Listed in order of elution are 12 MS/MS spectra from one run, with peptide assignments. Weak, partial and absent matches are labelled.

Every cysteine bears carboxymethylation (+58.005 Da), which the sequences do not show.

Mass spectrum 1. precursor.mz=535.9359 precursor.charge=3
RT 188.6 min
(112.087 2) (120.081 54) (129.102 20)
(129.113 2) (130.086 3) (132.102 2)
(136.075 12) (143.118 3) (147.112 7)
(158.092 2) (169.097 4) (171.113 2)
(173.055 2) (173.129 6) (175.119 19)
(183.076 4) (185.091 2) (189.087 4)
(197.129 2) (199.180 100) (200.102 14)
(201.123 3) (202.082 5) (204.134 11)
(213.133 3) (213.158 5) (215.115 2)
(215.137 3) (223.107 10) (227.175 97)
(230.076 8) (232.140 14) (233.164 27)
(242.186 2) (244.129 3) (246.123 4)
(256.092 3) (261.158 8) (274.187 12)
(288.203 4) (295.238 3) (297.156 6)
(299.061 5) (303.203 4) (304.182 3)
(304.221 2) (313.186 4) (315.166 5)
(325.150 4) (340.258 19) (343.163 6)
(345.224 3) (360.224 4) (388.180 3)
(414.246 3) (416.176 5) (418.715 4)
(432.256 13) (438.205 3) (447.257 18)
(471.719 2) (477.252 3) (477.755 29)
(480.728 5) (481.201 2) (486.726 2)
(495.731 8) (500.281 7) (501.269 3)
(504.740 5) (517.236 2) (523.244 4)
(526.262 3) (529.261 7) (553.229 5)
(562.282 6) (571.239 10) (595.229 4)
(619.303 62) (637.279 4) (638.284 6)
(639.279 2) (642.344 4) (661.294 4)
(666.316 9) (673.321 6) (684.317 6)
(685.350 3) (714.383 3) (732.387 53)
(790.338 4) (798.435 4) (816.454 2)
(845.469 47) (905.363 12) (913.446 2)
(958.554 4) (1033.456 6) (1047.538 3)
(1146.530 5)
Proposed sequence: FLAQLKDECPEVR
Est. probability: 0.98
Calculated mass: 1604.7868 Da
Interpreted peaks: y1 = 175.12 | y2 = 274.19 | y4 = 500.28 | y5 = 661.29 | y6 = 790.34 | y7 = 905.36 | y8 = 1033.46 | y8++ = 517.24 | y11++ = 673.32 | b2 = 261.16 | b7 = 816.45 | y1-NH3 = 158.09 | a2 = 233.16 | imm(R-NH3) = 112.09 | imm(F) = 120.08 | imm(R) = 129.11

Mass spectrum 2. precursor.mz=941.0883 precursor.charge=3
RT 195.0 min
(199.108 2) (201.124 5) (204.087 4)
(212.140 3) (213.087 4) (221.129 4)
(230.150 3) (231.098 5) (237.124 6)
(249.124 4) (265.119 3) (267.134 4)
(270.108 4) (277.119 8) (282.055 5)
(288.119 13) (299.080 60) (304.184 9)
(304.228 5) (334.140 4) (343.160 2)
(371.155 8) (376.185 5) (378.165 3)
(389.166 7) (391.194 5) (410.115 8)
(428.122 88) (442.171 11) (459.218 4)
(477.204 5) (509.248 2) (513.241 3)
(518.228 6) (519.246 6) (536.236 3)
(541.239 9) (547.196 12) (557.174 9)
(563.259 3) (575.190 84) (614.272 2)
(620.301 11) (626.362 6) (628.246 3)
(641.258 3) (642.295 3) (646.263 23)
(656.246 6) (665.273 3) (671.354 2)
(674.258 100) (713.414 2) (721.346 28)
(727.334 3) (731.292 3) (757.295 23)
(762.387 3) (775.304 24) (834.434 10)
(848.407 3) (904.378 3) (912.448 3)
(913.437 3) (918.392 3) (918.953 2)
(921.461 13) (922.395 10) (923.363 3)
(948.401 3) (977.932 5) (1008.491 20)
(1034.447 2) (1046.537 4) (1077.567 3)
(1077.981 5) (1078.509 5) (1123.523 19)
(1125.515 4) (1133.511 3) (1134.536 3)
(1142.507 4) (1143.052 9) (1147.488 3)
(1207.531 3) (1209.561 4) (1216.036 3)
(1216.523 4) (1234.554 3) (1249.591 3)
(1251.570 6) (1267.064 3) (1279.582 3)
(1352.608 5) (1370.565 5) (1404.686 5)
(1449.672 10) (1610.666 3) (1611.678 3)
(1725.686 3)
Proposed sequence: TGETFESLTKDCPTQDSSITTQTDR picked at isotope +2
Est. probability: 0.99
Calculated mass: 2818.2451 Da
Source protein: Ankyrin-2 isoform 1 (ANK2, U3FYB0)
Protein positions: 2890-2914
Interpreted peaks: y3 = 391.19 | y4 = 519.25 | y5 = 620.30 | y6 = 721.35 | y7 = 834.43 | y8 = 921.46 | y9 = 1008.49 | y10 = 1123.52 | y11 = 1251.57 | y12 = 1352.61 | y13 = 1449.67 | y14 = 1610.67 | y17++ = 977.93 | y19++ = 1077.98 | y20++ = 1142.51 | y21++ = 1216.04 | b3 = 288.12 | b4 = 389.17 | b5 = 536.24 | b6 = 665.27 | b11 = 1209.56 | b12 = 1370.57 | y11-NH3 = 1234.55 | y16-H2O++ = 918.39 | y20-H2O++ = 1133.51 | y21-NH3++ = 1207.53 | b3-H2O = 270.11 | b4-H2O = 371.16 | b5-H2O = 518.23 | int. ETF = 378.17 | y14 13C = 1611.68

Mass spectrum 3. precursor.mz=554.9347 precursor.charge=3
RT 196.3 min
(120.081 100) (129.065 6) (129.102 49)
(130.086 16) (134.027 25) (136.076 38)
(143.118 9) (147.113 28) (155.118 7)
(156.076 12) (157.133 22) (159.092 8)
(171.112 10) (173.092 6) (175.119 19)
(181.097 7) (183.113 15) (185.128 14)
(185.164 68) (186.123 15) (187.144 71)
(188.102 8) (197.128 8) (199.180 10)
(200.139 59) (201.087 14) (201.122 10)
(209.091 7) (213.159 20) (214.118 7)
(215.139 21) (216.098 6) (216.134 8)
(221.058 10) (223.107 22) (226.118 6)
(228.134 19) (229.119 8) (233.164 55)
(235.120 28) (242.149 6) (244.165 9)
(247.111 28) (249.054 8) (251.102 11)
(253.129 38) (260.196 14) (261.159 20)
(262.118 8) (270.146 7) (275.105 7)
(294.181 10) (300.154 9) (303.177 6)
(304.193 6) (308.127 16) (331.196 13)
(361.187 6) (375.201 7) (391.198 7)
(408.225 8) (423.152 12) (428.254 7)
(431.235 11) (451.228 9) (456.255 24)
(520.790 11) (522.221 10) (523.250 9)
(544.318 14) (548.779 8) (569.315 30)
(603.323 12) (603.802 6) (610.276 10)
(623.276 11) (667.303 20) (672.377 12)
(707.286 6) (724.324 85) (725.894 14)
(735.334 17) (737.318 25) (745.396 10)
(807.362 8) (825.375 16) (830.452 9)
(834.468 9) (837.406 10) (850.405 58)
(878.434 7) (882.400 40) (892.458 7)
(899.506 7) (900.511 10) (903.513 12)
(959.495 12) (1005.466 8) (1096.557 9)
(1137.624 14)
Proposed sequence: SKLTFSCLGGSDNFK picked at isotope +1
Est. probability: 0.99
Calculated mass: 1660.7767 Da
Interpreted peaks: y1 = 147.11 | y2 = 294.18 | y3 = 408.23 | y4 = 523.25 | y5 = 610.28 | y6 = 667.30 | y7 = 724.32 | y8 = 837.41 | b2 = 216.13 | b7 = 825.38 | y1-H2O = 129.10 | y1-NH3 = 130.09 | y3-NH3 = 391.20 | b7-H2O = 807.36 | imm(F) = 120.08

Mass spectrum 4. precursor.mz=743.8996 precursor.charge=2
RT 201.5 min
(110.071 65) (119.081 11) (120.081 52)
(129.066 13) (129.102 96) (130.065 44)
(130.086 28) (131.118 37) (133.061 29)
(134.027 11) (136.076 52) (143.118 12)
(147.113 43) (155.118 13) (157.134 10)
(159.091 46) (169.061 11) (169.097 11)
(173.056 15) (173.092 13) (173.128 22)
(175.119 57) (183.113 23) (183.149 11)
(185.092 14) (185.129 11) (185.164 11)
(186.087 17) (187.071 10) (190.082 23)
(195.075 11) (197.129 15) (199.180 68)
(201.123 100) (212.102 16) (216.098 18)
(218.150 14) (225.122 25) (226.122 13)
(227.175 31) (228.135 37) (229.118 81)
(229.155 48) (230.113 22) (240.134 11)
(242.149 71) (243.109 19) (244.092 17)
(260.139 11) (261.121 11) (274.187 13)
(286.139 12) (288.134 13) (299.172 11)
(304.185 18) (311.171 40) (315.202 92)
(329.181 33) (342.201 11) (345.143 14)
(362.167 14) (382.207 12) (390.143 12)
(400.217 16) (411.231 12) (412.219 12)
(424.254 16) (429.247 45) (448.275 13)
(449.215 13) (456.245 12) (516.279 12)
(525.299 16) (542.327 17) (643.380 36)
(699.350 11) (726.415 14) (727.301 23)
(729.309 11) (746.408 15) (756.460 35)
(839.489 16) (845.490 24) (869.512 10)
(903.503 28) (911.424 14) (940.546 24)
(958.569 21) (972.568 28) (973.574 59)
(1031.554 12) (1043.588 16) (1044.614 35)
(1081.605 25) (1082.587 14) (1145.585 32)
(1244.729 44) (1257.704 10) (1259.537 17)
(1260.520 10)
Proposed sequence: N(+0.98)LINQM(+15.99)LTINPAK
Est. probability: 0.98
Calculated mass: 1485.7861 Da
Interpreted peaks: y1 = 147.11 | y2 = 218.15 | y3 = 315.20 | y4 = 429.25 | y5 = 542.33 | y6 = 643.38 | y7 = 756.46 | y8 = 903.50 | y9 = 1031.55 | y9++ = 516.28 | y10 = 1145.59 | b2 = 229.12 | b3 = 342.20 | b4 = 456.25 | y1-H2O = 129.10 | y1-NH3 = 130.09 | y4-NH3 = 412.22 | y5-NH3 = 525.30 | y10-CH4SO = 1081.61 | a2 = 201.12 | int. TIN-H2O = 311.17 | int. TIN = 329.18 | int. NQM(+15.99) = 390.14

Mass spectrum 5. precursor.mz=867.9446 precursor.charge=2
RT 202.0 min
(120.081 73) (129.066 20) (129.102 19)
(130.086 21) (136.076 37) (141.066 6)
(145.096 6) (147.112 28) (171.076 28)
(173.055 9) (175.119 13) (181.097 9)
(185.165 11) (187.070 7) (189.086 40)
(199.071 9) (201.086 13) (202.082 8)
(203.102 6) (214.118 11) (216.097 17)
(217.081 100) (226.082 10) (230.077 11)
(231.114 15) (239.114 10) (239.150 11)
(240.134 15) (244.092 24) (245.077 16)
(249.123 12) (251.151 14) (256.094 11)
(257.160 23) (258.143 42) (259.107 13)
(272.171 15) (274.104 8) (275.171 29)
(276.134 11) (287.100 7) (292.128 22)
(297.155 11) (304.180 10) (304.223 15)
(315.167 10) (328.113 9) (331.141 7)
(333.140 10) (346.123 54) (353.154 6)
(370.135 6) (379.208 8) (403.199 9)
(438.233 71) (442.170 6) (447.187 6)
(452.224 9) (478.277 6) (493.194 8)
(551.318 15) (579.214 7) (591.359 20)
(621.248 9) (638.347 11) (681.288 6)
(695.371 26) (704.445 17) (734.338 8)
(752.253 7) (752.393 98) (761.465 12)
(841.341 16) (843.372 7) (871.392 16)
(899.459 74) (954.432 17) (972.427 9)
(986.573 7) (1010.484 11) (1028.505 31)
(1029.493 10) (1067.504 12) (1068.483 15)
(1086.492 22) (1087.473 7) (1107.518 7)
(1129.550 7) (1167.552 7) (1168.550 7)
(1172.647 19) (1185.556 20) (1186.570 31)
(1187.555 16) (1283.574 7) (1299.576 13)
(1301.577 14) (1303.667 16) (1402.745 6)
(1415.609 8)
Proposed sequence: VLGAHILGPGAGEMVNEA
Est. probability: 0.90
Calculated mass: 1733.8771 Da
Interpreted peaks: y3 = 333.14 | b5 = 478.28 | b6 = 591.36 | b7 = 704.45 | b8 = 761.47 | b11 = 986.57 | b13 = 1172.65 | b14 = 1303.67 | b15 = 1402.75 | y2-H2O = 201.09 | a2 = 185.17

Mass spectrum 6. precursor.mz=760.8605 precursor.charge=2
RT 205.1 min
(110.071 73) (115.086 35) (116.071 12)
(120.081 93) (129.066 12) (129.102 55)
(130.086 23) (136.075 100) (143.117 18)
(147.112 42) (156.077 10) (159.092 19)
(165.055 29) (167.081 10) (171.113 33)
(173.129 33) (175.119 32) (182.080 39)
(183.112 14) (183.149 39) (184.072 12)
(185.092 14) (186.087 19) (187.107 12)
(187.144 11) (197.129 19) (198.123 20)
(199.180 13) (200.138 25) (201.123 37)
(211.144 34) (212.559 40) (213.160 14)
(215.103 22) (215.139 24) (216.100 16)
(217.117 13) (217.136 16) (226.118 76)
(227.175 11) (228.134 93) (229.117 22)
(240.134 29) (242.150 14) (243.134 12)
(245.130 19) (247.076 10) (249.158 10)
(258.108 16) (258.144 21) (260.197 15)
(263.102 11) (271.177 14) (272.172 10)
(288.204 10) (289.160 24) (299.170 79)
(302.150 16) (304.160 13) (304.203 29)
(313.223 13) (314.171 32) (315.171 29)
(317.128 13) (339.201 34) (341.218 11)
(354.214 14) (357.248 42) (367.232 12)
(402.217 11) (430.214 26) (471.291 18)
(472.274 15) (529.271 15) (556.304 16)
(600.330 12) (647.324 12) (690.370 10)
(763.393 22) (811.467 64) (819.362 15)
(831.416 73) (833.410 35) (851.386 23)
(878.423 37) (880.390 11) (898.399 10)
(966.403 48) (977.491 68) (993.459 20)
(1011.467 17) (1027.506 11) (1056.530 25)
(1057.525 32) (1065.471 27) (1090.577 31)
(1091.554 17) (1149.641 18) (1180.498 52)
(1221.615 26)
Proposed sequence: GGLLDVDCSEDVIK
Est. probability: 0.90
Calculated mass: 1519.7076 Da
Interpreted peaks: y1 = 147.11 | y2 = 260.20 | y6 = 690.37 | y7 = 851.39 | y8 = 966.40 | y9 = 1065.47 | y10 = 1180.50 | b3 = 228.13 | b4 = 341.22 | y1-H2O = 129.10 | y1-NH3 = 130.09 | a3 = 200.14 | a4 = 313.22

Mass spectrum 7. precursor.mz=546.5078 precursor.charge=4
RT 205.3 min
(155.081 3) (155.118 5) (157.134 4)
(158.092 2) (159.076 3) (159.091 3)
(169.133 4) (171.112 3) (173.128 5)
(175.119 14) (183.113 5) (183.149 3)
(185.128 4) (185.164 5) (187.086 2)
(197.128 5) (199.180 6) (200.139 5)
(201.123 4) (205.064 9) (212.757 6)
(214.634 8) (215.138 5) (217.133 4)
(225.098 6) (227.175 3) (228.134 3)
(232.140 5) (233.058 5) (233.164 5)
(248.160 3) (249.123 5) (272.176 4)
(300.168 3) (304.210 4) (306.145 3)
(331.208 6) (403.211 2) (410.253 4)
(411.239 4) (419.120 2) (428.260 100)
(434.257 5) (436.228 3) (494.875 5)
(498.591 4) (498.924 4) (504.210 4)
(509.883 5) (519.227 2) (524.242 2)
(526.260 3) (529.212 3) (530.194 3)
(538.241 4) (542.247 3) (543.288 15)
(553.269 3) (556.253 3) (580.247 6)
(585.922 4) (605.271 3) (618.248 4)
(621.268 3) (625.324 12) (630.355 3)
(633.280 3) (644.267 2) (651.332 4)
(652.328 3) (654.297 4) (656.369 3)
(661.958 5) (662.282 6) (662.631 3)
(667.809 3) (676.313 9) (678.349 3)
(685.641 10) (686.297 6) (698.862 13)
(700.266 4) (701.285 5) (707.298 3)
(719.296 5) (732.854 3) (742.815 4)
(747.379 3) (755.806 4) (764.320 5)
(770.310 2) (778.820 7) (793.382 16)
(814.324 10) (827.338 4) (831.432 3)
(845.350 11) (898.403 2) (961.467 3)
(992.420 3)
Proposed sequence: no reliable match

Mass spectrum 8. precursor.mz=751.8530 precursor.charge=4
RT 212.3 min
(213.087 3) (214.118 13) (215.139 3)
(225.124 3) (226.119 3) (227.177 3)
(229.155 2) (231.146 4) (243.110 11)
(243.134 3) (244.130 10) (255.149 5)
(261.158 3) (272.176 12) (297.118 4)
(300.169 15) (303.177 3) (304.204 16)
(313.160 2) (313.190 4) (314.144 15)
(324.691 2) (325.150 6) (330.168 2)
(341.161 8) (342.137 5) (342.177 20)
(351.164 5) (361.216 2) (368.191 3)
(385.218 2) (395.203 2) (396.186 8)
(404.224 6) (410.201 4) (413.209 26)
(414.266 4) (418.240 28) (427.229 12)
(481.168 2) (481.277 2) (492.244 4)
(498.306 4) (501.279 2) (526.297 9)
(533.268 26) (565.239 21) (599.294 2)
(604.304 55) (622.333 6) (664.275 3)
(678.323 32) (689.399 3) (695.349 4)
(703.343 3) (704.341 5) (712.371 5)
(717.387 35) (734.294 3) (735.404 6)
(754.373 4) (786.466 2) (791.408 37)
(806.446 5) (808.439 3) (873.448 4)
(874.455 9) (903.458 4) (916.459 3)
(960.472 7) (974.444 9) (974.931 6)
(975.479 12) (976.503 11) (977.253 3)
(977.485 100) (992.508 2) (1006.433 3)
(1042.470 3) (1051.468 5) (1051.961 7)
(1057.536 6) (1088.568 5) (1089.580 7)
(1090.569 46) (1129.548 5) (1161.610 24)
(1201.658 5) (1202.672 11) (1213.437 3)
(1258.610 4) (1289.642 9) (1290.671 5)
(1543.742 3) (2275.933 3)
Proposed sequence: SVGQLHLAWHEGLDQCDPGWLADGSVR
Est. probability: 0.99
Calculated mass: 3003.3934 Da
Interpreted peaks: y3 = 361.22 | y4 = 418.24 | y5 = 533.27 | y6 = 604.30 | y7 = 717.39 | y8 = 903.46 | y9 = 960.47 | y10 = 1057.54 | b3 = 244.13 | b6 = 622.33 | b7 = 735.40 | b8 = 806.45 | b9 = 992.51 | b11 = 1258.61 | b14 = 1543.74 | b17++ = 974.44 | b19++ = 1051.47 | b3-H2O = 226.12 | b19-H2O++ = 1042.47 | int. PGW = 341.16 | b19++ 13C = 1051.96

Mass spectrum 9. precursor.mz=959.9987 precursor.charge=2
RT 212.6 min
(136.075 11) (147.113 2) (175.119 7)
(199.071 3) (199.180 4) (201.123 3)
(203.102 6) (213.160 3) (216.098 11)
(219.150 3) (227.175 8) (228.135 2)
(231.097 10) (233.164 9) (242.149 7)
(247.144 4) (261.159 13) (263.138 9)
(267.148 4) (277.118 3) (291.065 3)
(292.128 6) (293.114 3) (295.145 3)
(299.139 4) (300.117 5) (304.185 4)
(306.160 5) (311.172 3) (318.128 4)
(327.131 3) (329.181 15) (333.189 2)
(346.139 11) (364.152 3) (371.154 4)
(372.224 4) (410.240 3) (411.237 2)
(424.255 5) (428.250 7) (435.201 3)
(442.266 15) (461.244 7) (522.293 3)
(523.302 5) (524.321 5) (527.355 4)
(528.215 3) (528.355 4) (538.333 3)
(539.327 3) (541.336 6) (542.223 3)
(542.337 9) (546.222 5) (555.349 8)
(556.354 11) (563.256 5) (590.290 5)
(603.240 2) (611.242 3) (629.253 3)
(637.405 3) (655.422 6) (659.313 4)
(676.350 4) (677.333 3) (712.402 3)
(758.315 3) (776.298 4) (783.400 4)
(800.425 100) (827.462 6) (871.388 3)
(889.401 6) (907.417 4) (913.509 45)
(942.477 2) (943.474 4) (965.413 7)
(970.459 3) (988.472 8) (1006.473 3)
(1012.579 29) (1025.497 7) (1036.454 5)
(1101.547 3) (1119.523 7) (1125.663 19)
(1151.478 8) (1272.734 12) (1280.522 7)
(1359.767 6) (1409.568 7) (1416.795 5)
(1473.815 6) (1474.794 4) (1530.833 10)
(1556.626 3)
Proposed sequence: TESAGGGSFLVIPLEQTGR
Est. probability: 0.99
Calculated mass: 1917.9796 Da
Interpreted peaks: y1 = 175.12 | y3 = 333.19 | y4 = 461.24 | y5 = 590.29 | y7 = 800.43 | y8 = 913.51 | y9 = 1012.58 | y10 = 1125.66 | y11 = 1272.73 | y12 = 1359.77 | y13 = 1416.80 | y14 = 1473.82 | y15 = 1530.83 | b2 = 231.10 | b3 = 318.13 | b10 = 907.42 | b11 = 1006.47 | y7-NH3 = 783.40 | b3-H2O = 300.12 | b4-H2O = 371.15 | b7-H2O = 542.22 | b8-H2O = 629.25 | b10-H2O = 889.40 | b11-H2O = 988.47 | b12-H2O = 1101.55 | a2 = 203.10 | int. LV = 213.16 | int. SAG = 216.10 | int. FL-CO = 233.16 | int. FL = 261.16 | int. GSF = 292.13

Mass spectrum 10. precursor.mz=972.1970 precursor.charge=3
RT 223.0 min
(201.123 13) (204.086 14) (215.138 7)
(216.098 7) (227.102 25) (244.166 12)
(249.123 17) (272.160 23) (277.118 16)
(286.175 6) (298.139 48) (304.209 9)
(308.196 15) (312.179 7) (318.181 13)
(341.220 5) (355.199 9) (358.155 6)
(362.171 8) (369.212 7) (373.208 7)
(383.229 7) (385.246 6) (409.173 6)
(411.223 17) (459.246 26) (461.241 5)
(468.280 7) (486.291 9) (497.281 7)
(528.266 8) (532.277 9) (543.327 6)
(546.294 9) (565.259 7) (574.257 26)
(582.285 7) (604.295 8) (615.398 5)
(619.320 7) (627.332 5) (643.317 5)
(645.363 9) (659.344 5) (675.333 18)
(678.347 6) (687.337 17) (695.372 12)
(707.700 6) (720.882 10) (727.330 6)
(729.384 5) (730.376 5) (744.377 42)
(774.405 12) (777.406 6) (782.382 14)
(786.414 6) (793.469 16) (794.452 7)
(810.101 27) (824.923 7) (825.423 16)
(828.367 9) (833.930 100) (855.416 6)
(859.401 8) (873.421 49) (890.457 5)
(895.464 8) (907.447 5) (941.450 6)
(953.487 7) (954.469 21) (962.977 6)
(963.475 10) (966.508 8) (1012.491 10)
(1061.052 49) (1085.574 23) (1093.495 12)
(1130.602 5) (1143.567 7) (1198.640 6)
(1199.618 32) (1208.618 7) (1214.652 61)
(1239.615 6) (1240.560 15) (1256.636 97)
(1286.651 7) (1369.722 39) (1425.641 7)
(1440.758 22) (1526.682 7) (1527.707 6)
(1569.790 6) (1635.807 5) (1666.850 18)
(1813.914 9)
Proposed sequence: SLALTPPLPPLPETSIYNTDHLALSPR picked at isotope +1
Est. probability: 0.90
Calculated mass: 2912.5648 Da
Source protein: Sorbin and SH3 domain containing 1 (SORBS1, F7IA03)
Protein positions: 1415-1441
Interpreted peaks: y5 = 543.33 | y11 = 1286.65 | y16 = 1813.91 | y16++ = 907.45 | y19++ = 1061.05 | y22++ = 1214.65 | b2 = 201.12 | b3 = 272.16 | b4 = 385.25 | b5 = 486.29 | b8 = 793.47 | y14-H2O = 1569.79 | y23-NH3++ = 1256.64 | b5-H2O = 468.28 | a3 = 244.17 | int. ALT = 286.18 | int. PPL = 308.20 | int. ALSP = 369.21 | int. ALTP = 383.23 | int. PETSI = 528.27

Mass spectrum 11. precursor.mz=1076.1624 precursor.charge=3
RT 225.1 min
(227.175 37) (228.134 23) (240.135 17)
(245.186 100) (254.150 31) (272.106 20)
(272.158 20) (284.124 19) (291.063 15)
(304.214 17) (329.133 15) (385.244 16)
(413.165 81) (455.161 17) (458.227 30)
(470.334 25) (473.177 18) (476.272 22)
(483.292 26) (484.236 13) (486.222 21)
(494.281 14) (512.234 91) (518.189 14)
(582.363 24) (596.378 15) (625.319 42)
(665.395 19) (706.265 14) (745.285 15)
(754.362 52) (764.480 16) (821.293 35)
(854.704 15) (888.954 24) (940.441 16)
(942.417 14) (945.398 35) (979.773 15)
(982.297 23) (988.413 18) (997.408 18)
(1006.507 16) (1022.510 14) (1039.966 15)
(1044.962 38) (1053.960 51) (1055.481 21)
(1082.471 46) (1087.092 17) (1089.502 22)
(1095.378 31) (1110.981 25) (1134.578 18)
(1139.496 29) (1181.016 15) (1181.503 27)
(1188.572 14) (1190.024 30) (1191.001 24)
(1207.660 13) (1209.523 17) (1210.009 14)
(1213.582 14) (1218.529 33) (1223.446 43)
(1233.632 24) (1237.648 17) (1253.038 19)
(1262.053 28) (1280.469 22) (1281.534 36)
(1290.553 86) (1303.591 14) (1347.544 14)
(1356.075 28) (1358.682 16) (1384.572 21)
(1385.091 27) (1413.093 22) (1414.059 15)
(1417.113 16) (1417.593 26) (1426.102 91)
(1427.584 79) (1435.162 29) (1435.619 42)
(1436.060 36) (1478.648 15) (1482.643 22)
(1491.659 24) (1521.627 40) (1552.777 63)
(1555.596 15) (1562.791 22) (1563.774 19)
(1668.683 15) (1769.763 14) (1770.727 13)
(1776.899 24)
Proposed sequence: KEAESCDCLQGFQLTHSLGGGTGSGMGTLLI
Est. probability: 0.99
Calculated mass: 3225.4628 Da
Interpreted peaks: y2 = 245.19 | y11 = 1006.51 | y14 = 1233.63 | b4 = 458.23 | b6 = 706.27 | b7 = 821.29 | b8 = 982.30 | b9 = 1095.38 | b10 = 1223.45 | b11 = 1280.47 | b13 = 1555.60 | b14 = 1668.68 | b15 = 1769.76 | b17++ = 997.41 | b18++ = 1053.96 | b19++ = 1082.47 | b20++ = 1110.98 | b21++ = 1139.50 | b22++ = 1190.02 | b23++ = 1218.53 | b24++ = 1262.05 | b25++ = 1290.55 | b26++ = 1356.08 | b27++ = 1384.57 | b29++ = 1491.66 | y2-H2O = 227.18 | b2-H2O = 240.14 | b16-NH3++ = 945.40 | b17-H2O++ = 988.41 | b18-H2O++ = 1044.96 | b22-H2O++ = 1181.02 | b22-NH3++ = 1181.50 | b23-H2O++ = 1209.52 | b23-NH3++ = 1210.01 | b24-H2O++ = 1253.04 | b25-H2O++ = 1281.53 | b26-NH3++ = 1347.54 | b28-H2O++ = 1426.10 | b29-H2O++ = 1482.64 | int. LGG = 228.13 | int. GTL-H2O = 254.15 | int. GTL = 272.16 | int. GTLL = 385.24 | int. DCLQ = 518.19

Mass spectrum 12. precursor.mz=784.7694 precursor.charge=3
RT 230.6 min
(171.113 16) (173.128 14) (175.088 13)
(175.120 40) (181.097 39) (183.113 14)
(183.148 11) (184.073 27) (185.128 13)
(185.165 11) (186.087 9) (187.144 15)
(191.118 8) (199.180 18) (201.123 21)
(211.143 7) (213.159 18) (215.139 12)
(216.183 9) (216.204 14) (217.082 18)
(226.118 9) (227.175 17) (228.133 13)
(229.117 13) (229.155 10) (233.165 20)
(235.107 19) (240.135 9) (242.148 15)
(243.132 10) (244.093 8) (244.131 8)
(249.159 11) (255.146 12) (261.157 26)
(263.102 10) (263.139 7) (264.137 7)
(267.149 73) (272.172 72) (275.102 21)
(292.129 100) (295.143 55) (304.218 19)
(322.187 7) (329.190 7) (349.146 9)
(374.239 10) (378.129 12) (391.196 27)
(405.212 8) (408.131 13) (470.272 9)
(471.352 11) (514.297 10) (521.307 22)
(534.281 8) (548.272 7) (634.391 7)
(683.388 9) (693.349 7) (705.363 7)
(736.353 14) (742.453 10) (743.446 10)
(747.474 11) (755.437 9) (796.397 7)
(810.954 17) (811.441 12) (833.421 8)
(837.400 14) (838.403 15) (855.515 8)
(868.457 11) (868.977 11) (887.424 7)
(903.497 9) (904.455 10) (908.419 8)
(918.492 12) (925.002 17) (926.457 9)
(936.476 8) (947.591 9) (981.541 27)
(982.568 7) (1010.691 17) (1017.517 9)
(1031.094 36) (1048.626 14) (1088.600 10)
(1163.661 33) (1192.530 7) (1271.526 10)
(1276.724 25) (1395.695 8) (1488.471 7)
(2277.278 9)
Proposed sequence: YQVLLDGLVLQGLYQLLEPR + a sodium ion in place of a proton (+21.982 Da) (site open)
Est. probability: 0.90
Interpreted peaks: y1 = 175.12 | y2 = 272.17 | y4 = 514.30 | y6 = 755.44 | y7 = 918.49 | y9 = 1088.60 | y15++ = 868.46 | y16++ = 925.00 | y17++ = 981.54 | y18++ = 1031.09 | b2 = 292.13 | b3 = 391.20 | y2-NH3 = 255.15 | b2-NH3 = 275.10 | b6-H2O = 736.35 | a2 = 264.14 | int. LYQ = 405.21

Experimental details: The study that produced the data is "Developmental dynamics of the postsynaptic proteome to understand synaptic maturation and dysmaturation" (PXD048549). Species in the dataset: Callithrix jacchus and Mus musculus. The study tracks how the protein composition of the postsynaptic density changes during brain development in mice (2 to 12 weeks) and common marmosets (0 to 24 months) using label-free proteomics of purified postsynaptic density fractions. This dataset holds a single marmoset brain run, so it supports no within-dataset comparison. Sample conditions: health: normal; time: adult; extract: postsynaptic density fraction. Proteins were proteolysed with trypsin. Fragmentation by HCD; spectra measured on Q Exactive HF-X.